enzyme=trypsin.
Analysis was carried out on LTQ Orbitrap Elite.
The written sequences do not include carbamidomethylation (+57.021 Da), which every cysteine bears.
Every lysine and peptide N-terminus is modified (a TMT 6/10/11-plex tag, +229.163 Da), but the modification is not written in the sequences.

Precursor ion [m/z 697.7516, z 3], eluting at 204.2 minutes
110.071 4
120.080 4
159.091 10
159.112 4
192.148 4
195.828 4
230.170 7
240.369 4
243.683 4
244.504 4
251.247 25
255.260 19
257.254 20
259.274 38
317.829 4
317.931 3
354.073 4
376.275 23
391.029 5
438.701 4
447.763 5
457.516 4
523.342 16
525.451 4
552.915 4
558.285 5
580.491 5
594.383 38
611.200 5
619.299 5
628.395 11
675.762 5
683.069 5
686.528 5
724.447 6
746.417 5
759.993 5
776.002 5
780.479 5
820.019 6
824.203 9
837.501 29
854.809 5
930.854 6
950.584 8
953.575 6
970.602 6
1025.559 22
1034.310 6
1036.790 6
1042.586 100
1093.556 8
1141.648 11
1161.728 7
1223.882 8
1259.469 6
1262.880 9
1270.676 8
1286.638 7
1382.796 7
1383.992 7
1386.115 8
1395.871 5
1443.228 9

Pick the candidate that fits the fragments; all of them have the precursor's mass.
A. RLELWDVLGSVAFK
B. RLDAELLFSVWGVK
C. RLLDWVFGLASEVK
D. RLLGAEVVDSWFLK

The answer is A.

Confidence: confident
Annotated peaks: [(120.080, "immonium F"), (159.091, "immonium W"), (230.170, "tag ion"), (376.275, "y1"), (523.342, "y2"), (594.383, "y3"), (628.395, "b3"), (724.447, "b4-NH3"), (780.479, "y5"), (837.501, "y6"), (950.584, "y7"), (1025.559, "b6-NH3"), (1042.586, "b6"), (1141.648, "b7")]